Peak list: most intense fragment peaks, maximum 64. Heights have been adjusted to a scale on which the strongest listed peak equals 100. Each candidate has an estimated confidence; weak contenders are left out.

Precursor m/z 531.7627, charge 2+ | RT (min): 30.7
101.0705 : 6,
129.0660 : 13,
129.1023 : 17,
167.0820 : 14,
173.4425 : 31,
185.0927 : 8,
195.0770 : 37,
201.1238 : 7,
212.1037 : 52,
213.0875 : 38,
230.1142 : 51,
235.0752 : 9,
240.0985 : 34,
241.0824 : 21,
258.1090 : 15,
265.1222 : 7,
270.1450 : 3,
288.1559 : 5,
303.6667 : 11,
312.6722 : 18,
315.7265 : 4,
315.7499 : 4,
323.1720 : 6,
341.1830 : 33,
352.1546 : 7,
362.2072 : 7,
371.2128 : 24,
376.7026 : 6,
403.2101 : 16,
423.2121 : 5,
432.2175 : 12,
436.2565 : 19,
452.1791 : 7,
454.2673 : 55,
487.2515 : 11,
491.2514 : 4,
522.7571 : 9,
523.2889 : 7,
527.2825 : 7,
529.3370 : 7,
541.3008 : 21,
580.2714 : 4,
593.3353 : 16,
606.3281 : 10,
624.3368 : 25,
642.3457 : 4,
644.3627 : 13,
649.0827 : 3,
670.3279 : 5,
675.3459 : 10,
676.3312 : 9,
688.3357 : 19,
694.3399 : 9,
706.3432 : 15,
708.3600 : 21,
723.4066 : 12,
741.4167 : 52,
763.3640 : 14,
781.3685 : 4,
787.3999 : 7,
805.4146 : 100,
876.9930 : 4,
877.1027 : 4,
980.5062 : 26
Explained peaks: a1 at 101.0705, y2-64 at 201.1238, a2 at 230.1142, b2-18 at 240.0985, b2-17 at 241.0824, b2 at 258.1090, y2 at 265.1222, y3-64 at 288.1559, int PDK at 341.1830, y3 at 352.1546, y7-64^2 at 371.2128, y7^2 at 403.2101, b4-18 at 452.1791, int PDKL at 454.2673, prec-18^2 at 522.7571, y5-64 at 529.3370, int PDKLS at 541.3008, b5-18 at 580.2714, y5 at 593.3353, y6-64 at 644.3627, int PDKLSM[Oxidation] at 688.3357, b6-17 at 694.3399, y6 at 708.3600, y7-64 at 741.4167, b7-17 at 781.3685, y7-18 at 787.3999, y7 at 805.4146
Proposed peptide: QEPDKLSM[Oxidation]V (99%)
Mods: oxidation on M8 | Calculated mass: 1061.5063 Da | Mass error: +4.3 ppm | Share of listed intensity explained: 54% | Bonds covered: 5 of 8 | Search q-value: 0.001 | Protein: [F-actin]-monooxygenase MICAL2 (MICAL2, O94851)

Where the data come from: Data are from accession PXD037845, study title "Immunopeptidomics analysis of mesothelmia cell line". The sample was sourced from Homo sapiens. Data were acquired on peptides that had not been treated with a protease. The peptides were measured on Orbitrap Fusion.